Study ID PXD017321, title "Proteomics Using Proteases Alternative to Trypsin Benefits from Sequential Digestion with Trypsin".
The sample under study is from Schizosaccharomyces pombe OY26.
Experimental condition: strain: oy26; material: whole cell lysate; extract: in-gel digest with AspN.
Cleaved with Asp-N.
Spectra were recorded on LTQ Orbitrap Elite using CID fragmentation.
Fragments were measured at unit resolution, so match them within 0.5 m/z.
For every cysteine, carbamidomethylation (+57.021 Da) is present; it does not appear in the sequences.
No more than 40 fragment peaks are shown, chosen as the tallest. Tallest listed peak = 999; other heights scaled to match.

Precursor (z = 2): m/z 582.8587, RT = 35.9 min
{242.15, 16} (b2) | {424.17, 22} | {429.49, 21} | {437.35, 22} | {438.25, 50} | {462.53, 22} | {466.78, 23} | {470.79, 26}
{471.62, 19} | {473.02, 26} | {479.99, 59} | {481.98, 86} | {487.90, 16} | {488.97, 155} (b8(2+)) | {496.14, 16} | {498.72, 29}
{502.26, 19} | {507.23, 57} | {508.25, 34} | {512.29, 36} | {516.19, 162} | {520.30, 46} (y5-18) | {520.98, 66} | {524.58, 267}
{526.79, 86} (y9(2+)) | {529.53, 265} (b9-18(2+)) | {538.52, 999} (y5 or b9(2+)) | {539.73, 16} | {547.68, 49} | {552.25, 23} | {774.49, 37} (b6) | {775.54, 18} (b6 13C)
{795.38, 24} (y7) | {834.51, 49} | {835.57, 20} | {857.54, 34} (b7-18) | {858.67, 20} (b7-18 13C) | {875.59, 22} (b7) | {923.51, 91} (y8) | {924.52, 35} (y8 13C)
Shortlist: {"IKKRTFTTVA": "secure, 99%"}
PTMs: none
Mass error: +0.2 ppm
Intensity explained: 60%
Protein match: Ribosome-associated molecular chaperone sks2 (sks2, Q10284)
Protein positions: 426-435
Cleavage: one end was not made by the enzyme